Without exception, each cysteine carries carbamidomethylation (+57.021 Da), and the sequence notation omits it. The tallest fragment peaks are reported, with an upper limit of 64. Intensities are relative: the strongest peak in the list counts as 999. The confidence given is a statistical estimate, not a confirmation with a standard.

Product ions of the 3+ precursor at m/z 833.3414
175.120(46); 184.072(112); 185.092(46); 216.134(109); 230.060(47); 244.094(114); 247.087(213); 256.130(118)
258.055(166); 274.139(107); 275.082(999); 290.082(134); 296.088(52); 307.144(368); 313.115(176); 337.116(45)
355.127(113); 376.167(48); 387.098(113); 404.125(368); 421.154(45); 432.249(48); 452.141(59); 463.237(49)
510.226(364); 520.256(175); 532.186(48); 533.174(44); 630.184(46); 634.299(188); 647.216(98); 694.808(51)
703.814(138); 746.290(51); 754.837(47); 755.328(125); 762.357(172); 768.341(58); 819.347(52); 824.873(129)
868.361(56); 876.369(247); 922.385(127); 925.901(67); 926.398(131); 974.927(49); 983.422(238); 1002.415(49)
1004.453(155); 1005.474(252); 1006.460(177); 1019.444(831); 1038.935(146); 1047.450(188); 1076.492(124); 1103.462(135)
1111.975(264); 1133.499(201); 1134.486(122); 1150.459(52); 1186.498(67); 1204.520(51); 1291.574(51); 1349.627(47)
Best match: NCEQDVNECSKNPCQNGGVCK isolated at M+1
Posterior probability: 90%
Formula: C94H153N33O39S4 | Cleavages seen: 15 of 20 | Observed mass: 2497.002 Da (M+1 peak) | Order taken from the database: N1-C2, C9-K11, G18-V19, C20-K21
Annotation: 216.134 = internal SK | 244.094 = internal QD | 247.087 = a2 | 258.055 = b2-NH3 | 275.082 = b2 | 290.082 = internal CE | 307.144 = y2 | 376.167 = internal CSK | 387.098 = b3-NH3 | 404.125 = b3 | 463.237 = y4 | 510.226 = y9++ | 520.256 = y5 | 532.186 = b4 | 630.184 = b5-NH3 | 634.299 = y6 | 647.216 = b5 | 746.290 = b6 | 754.837 = y13++ | 762.357 = y7 | 819.347 = y14++ | 876.369 = y15++ | 922.385 = y8 | 925.901 = y16++ | 926.398 = y16++ 13C | 983.422 = y17++ | 1002.415 = y9-NH3 | 1019.444 = y9 | 1038.935 = y18-NH3++ | 1047.450 = y18++ | 1103.462 = y19-NH3++ | 1111.975 = y19++ | 1133.499 = y10

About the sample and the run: The analysed material came from Nematostella vectensis. The sample: material: whole polyps (3 females pooled); strain: North Carolina population; treatment: control (20 °C, normal conditions). The peptides come from proteins digested with trypsin. The instrument was Q Exactive, and the fragmentation method was HCD.